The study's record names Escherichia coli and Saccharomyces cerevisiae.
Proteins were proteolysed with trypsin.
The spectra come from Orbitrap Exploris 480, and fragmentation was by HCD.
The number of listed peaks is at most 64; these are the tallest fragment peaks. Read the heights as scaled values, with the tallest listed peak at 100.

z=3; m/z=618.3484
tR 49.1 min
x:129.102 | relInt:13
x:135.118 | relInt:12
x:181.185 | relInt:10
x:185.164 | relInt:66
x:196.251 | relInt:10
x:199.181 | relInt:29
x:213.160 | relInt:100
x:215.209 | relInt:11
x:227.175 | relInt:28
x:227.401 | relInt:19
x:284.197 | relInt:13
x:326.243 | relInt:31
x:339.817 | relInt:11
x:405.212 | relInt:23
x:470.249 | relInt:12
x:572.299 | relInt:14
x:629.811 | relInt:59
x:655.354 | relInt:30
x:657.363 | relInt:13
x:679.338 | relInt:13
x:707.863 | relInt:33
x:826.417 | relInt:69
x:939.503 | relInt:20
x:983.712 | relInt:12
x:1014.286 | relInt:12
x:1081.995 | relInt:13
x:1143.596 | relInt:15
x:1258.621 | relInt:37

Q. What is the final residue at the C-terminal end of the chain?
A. Residue: arginine (R).

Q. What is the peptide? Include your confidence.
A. VLILGVN[+0.9840]GFIGNHLTER
Confidence: 0.99

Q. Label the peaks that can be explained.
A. 185.164 (a2) | 199.181 (internal LI-CO) | 213.160 (b2) | 227.175 (internal LI) | 284.197 (internal ILG) | 326.243 (b3) | 405.212 (y3) | 470.249 (y8^2) | 572.299 (y10^2) | 629.811 (y11^2) | 655.354 (y5) | 679.338 (y12^2) | 707.863 (y13^2) | 826.417 (y7) | 939.503 (y8) | 1143.596 (y10) | 1258.621 (y11)